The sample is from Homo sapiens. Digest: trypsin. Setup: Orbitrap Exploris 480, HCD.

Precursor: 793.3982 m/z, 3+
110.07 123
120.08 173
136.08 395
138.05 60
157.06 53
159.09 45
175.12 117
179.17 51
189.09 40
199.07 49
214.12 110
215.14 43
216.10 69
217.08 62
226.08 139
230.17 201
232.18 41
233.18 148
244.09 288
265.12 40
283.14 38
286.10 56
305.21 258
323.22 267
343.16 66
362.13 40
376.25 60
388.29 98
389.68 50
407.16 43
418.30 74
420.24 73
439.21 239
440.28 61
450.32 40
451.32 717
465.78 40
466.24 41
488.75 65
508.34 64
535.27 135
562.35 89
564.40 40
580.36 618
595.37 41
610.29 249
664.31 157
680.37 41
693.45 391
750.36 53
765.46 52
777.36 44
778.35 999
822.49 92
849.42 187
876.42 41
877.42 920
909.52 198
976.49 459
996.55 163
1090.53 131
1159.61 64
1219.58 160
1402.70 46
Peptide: [TMTpro]-DN[Deamidated]ENVVNEYSSELEK[TMTpro] [high, 99%]
PTMs: a TMTpro tag on the N-terminus, deamidation on N2 and a TMTpro tag on K15
Elemental formula: C89[13C]14H162N20[15N]4O39
Theoretical neutral mass: 2377.1782 Da
Precursor mass error: -2.3 ppm
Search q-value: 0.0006
Protein's organism: Homo sapiens
Neutral mass: 2377.173 Da
Marked peaks: {"Y immonium": 136.08, "internal SE-28": 189.09, "internal SE-18": 199.07, "internal NV": 214.12, "internal EN-28": 216.10, "internal SE": 217.08, "internal EN-18": 226.08, "internal EN": 244.09, "intact tag": 305.21, "internal ENV": 343.16, "internal NEY": 407.16, "b(1)": 420.24, "y(1)": 451.32, "b(2)": 535.27, "y(2)-18": 562.35, "y(2)": 580.36, "b(3)": 664.31, "y(3)": 693.45, "a(4)": 750.36, "b(4)": 778.35, "y(4)": 822.49, "y(12)-17^2+": 849.42, "b(5)": 877.42, "y(5)": 909.52, "b(6)": 976.49, "y(6)": 996.55, "b(7)": 1090.53, "y(7)": 1159.61, "b(8)": 1219.58, "y(9)": 1402.70}